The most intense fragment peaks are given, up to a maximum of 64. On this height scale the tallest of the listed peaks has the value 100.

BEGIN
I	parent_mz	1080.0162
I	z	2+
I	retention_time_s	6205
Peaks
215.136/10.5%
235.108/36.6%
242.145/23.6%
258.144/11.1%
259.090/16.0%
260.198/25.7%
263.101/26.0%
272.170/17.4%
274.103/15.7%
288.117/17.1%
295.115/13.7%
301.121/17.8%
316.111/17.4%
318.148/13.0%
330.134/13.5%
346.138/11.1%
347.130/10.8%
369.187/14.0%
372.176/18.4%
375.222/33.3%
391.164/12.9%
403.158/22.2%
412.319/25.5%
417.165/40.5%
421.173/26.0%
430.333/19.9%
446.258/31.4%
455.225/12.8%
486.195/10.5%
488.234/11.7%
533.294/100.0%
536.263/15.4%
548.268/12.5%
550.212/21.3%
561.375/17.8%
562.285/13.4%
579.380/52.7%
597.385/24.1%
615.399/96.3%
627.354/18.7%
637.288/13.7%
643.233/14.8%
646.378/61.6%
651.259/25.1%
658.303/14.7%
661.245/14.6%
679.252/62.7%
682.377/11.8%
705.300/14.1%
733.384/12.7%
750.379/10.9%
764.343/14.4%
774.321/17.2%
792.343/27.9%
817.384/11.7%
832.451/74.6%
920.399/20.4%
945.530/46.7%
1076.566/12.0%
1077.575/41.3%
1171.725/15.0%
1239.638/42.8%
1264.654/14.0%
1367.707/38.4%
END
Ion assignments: 260.198 -> y2 | 375.222 -> y3 | 446.258 -> y4 | 533.294 -> y5 | 646.378 -> y6 | 832.451 -> y7 | 945.530 -> y8 | 1076.566 -> y9 | 1239.638 -> y10 | 1367.707 -> y11 | 263.101 -> b2 | 421.173 -> b4 | 550.212 -> b5 | 679.252 -> b6 | 792.343 -> b7 | 920.399 -> b8 | 346.138 -> b3-H2O | 347.130 -> b3-NH3 | 403.158 -> b4-H2O | 661.245 -> b6-H2O | 774.321 -> b7-H2O | 235.108 -> a2 | 651.259 -> a6 | 764.343 -> a7 | 259.090 -> internal-EE | 274.103 -> internal-SAD | 288.117 -> internal-TGE | 316.111 -> internal-GEE | 372.176 -> internal-EEI
Sequence: N[Deamidated]FTGEEIQYMLWLSADLK, high
Modifications: deamidation on N1; Chemical formula: C99H147N21O31S; Calculated monoisotopic mass: 2158.0293 Da; Precursor mass error: -5.3 ppm; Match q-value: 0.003; Precursor neutral mass: 2158.018 Da; Stretches of unproven order: N1-F2, T3-G4, L17-K18

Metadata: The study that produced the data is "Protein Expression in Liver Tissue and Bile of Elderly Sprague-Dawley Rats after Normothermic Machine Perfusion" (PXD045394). Species: Rattus norvegicus. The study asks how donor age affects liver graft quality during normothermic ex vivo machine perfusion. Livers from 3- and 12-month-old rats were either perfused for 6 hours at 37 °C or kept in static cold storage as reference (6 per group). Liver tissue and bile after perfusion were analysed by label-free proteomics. Sample conditions: strain: Sprague-Dawley; material: liver tissue. Digestion enzyme: trypsin. Mass spectrometer used: impact II.